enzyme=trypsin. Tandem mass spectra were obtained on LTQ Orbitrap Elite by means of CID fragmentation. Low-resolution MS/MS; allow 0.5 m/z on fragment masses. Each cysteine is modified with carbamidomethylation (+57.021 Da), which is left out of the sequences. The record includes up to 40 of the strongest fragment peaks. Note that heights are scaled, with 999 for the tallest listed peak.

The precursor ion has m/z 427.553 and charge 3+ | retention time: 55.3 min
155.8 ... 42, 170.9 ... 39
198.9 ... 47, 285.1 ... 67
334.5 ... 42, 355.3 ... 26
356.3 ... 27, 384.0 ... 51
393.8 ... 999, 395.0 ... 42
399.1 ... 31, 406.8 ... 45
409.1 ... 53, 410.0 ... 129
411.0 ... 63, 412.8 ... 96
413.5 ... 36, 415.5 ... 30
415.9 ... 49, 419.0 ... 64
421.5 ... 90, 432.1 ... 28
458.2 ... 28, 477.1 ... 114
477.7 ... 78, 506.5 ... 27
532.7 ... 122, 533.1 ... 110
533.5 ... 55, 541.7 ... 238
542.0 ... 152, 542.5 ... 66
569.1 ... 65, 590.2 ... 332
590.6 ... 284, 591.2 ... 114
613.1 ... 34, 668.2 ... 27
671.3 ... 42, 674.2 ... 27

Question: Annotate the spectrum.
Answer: y(3) = 432.1 | y(7)++ = 477.1 | y(8)++ = 541.7 | y(9)++ = 590.2 | y(9)+++ = 393.8 | y(8)-H2O++ = 533.1

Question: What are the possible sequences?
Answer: TPEWVVHYIH
Estimated confidence: 99%

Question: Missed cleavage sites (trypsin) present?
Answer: Missed cleavages: none.

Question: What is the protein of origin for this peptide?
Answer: Nucleotidyltransferase family protein (EHI47_31765, A0A444HM05, Rhizobium leguminosarum), residues 66 to 75; the same sequence is also encoded elsewhere (other genes: 2).

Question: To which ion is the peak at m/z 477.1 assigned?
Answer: That's y(7)++ at m/z 477.1, in other words the last 7 residues (WVVHYIH), charge 2+.

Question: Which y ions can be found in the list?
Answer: y3, y7, y8 and y9.